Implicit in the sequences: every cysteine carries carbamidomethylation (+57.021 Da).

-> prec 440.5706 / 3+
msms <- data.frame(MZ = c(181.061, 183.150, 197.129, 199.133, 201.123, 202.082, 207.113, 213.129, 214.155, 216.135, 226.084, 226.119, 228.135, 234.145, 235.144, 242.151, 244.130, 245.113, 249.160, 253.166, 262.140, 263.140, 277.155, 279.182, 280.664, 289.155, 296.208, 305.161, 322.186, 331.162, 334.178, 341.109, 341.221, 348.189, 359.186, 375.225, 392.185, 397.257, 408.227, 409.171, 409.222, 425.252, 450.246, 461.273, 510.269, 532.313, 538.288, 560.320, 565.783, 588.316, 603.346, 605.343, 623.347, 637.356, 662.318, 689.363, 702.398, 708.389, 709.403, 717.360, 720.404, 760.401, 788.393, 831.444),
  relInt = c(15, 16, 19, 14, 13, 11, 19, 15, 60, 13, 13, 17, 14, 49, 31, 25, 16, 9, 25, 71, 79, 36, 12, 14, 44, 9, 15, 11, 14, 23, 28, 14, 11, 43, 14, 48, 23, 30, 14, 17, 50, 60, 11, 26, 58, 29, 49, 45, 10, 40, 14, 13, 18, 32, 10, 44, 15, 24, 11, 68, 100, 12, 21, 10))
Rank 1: [+26.0157]-LREYEAALNSK [85%]
Modifications: an acetaldehyde adduct on the N-terminus
Calculated mass: 1318.6881 Da
Precursor mass error: +1.4 ppm
Bond coverage: 8 of 10
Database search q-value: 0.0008
Taxon: Homo sapiens
Residues whose order the peaks leave open: L1-R2, S10-K11
Annotation:
y2 234.145
y3 348.189
y4 461.273
y5 532.313
y6 603.346
b2 296.208
b3 425.252
b3++ 213.129
b4 588.316
b5 717.360
b5++ 359.186
b6 788.393
y2-H2O 216.135
y3-NH3 331.162
b2-NH3 279.182
b3-NH3 408.227
a3 397.257
a4 560.320
a5 689.363
a6 760.401

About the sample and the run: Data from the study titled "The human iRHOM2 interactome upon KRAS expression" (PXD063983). The sample is from Homo sapiens. Recorded for this sample: material: cells (anti-HA immunoprecipitate); genotype: HA-iRhom2 wild type; treatment: KRAS G12V expression; medium: DMEM high glucose with 10% FBS; extract: anti-HA pull-down, on-bead tryptic digest. Proteins were cut into peptides with trypsin. Fragment spectra were generated by HCD and measured on Q Exactive.